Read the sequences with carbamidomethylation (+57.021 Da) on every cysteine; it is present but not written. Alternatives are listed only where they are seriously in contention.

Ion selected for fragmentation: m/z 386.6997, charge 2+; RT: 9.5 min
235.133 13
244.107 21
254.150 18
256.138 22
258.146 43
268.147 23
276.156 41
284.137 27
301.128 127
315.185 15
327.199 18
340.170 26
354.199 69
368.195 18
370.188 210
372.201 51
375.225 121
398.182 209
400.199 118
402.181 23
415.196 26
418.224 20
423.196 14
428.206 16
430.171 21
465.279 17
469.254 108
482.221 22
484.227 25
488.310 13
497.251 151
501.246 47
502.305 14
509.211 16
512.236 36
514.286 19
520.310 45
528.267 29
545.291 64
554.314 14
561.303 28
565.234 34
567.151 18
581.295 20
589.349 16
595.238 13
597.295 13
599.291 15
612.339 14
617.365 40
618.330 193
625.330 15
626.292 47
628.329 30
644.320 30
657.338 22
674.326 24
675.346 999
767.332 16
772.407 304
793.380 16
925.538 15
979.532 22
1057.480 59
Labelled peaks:
- y2 +EK, 276.156
- y3 +V, 375.225
- y4 +W, 561.303
- y5 +G, 618.330
- y6 +G, 675.346
- b4, 398.182
- b5 +V, 497.251
- b6 +E, 626.292
- y2-H2O, 258.146
- y6-H2O, 657.338
- a4, 370.188
- a5, 469.254
- internal-GW, 244.107
- internal-GGW, 301.128
- internal-GGWV, 400.199
- internal-WVE, 415.196
Peptide: PGGWVEK
Estimated probability: 0.90
Alternatives: n/a
Modifications: none | Chemical formula: C36H53N9O10 | Theoretical neutral mass: 771.3915 Da | Precursor mass error: -8.7 ppm | Intensity explained: 63% | Cleavages seen: 6 of 6 | Measured neutral mass: 771.385 Da | Termini: one end was not made by the enzyme | Stretches of unproven order: none

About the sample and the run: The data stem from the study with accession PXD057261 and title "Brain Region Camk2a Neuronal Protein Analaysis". The sample material stems from Mus musculus. Sample details: extract: BONCAT-labelled protein enrichment (DBCO beads). Proteins were proteolysed with trypsin. Data were collected on timsTOF Pro.